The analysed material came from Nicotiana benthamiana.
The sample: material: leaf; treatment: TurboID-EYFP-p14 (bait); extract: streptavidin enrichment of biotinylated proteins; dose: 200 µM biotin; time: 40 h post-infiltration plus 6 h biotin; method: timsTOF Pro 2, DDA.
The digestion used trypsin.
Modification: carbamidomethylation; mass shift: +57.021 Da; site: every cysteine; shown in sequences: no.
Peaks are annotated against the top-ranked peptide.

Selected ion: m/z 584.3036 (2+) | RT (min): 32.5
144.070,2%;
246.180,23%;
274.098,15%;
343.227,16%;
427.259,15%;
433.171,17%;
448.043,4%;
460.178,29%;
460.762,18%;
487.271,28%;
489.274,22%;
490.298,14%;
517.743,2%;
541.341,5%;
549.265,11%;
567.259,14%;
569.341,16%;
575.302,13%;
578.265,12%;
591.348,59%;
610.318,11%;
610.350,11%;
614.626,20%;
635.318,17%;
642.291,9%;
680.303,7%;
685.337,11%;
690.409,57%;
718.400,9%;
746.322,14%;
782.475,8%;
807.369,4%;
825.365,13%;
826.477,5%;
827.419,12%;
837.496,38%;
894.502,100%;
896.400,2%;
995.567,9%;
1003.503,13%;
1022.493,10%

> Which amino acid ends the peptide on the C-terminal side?
Lysine, symbol K.

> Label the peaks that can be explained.
894.502 = y8+, 591.348 = y5+, 690.409 = y6+, 837.496 = y7+, 460.178 = b5-H2O+, 246.180 = y2+, 489.274 = y9-H2O++, 343.227 = y3+, 274.098 = b3+, 490.298 = y4+, 825.365 = b8+, 575.302 = precursor-H2O++, 1003.503 = b10-H2O+, 995.567 = y9+, 807.369 = b8-H2O+

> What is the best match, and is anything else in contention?
DGTGFVTFPVK
Estimated confidence: very high

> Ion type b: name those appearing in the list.
b3 and b8.